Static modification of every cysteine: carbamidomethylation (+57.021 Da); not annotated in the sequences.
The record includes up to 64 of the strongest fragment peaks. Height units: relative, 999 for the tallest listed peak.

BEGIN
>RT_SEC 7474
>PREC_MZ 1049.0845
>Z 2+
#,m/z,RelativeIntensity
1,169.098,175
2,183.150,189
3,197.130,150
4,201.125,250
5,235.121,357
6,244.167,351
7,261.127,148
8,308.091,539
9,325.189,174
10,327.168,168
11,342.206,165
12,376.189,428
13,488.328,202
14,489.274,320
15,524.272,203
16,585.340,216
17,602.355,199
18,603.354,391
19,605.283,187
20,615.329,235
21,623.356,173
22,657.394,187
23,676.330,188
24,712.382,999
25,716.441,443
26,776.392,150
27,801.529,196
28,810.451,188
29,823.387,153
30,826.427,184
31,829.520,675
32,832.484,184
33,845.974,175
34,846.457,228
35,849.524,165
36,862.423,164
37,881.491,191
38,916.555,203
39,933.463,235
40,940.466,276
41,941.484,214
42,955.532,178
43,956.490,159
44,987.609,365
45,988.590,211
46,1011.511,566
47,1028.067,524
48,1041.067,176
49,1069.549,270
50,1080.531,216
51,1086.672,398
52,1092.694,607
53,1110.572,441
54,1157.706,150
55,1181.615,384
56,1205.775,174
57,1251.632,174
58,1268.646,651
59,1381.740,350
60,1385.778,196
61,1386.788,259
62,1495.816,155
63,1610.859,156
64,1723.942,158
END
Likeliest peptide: KVFLDLLSAVANNPHAAFGL (99%)
Mods: none | Calculated mass: 2096.1419 Da | Intensity explained: 57% | Bonds covered: 14 of 19 | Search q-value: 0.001 | Protein's organism: Ixodes scapularis | Residues whose order the peaks leave open: K1-L4, F18-L20
Ions assigned:
m/z 201.125: int. LS
m/z 235.121: int. PH
m/z 342.206: int. LDL
m/z 376.189: int. FLD
m/z 488.328: b4
m/z 489.274: int. FLDL
m/z 585.340: b5-18
m/z 603.354: b5
m/z 615.329: y6
m/z 712.382: y7
m/z 716.441: b6
m/z 801.529: a7
m/z 810.451: b15^2
m/z 826.427: y8
m/z 829.520: b7
m/z 845.974: b16^2
m/z 881.491: b17^2
m/z 916.555: b8
m/z 940.466: y9
m/z 987.609: b9
m/z 1011.511: y10
m/z 1086.672: b10
m/z 1110.572: y11
m/z 1157.706: b11
m/z 1181.615: y12
m/z 1251.632: y13-17
m/z 1268.646: y13
m/z 1381.740: y14
m/z 1385.778: b13
m/z 1386.788: b13 iso1

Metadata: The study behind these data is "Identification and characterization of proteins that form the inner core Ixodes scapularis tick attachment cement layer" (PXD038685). Organisms in this study: Ixodes scapularis and Oryctolagus cuniculus. Conditions of this sample: extract: urea protein extract, trypsin digest. Digest: trypsin. MS instrument: Q Exactive HF.